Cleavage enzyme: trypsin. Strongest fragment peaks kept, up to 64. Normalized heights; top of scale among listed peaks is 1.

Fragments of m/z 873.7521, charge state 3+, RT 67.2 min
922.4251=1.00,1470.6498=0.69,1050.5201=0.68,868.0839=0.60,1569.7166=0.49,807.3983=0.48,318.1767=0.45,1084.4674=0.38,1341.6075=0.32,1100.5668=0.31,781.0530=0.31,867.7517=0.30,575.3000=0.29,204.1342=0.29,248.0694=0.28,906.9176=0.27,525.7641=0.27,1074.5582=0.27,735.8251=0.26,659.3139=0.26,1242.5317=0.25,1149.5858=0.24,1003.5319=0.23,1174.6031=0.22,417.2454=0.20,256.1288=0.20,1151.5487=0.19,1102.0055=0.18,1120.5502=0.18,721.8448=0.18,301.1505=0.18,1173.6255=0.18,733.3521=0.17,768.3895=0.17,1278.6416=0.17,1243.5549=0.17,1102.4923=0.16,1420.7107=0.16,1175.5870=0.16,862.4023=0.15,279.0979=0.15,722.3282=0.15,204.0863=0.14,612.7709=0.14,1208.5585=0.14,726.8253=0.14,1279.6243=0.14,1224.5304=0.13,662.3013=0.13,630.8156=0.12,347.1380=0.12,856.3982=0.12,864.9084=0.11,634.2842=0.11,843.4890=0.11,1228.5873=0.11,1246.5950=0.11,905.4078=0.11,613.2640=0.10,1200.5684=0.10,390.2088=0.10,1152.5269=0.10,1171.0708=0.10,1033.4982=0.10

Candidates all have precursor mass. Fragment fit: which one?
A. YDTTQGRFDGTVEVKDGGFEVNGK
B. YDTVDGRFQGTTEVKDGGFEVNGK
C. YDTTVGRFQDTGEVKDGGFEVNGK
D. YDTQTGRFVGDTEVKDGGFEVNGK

Final answer: A, YDTTQGRFDGTVEVKDGGFEVNGK. b and y ions matched: 24 for A, 22 for B, 22 for C and 22 for D.

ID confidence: 99%
Interpreted peaks: y2 (204.1342), b2 (279.0979), y3-17 (301.1505), y3 (318.1767), y4 (417.2454), y10(2+) (525.7641), y11(2+) (575.3000), b11-18(2+) (612.7709), b11-17(2+) (613.2640), y12-18(2+) (630.8156), b12-18(2+) (662.3013), b13-18(2+) (726.8253), y7-17 (733.3521), b13(2+) (735.8251), y15(2+) (768.3895), y22(3+) (781.0530), y8 (807.3983), p-18(3+) (867.7517), p-18(3+) M+1 (868.0839), y9-17 (905.4078), b16(2+) (906.9176), y9 (922.4251), y10-17 (1033.4982), y10 (1050.5201), b9 (1084.4674), b20(2+) (1102.0055), y21(2+) (1120.5502), y11 (1149.5858), y22(2+) (1171.0708), b22(2+) (1208.5585), b11-18 (1224.5304), y23(2+) (1228.5873), b11 (1242.5317), y12 (1278.6416), b12 (1341.6075), b13 (1470.6498), b14 (1569.7166)